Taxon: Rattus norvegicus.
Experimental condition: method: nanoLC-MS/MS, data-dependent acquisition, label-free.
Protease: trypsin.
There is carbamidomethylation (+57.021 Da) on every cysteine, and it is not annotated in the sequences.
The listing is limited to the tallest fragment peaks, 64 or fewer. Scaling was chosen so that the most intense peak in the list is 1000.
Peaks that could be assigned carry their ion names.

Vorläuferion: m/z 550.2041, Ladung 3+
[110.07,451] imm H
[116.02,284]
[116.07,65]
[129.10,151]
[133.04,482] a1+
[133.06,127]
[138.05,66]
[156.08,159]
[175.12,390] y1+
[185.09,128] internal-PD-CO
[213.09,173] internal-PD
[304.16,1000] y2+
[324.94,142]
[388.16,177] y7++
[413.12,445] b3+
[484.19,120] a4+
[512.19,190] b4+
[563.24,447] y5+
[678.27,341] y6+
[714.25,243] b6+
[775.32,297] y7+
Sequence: CDHVSDCPDGSDER [confident]
Modified residues: only the fixed ones; Formula: C61H93N21O29S2; Calculated mass: 1647.5889 Da; Precursor mass error: +0.9 ppm; Cleavages seen: 8 of 13; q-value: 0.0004; Measured neutral mass: 1647.590 Da; Residues whose order the peaks leave open: C1-H3, S5-D6, G10-D12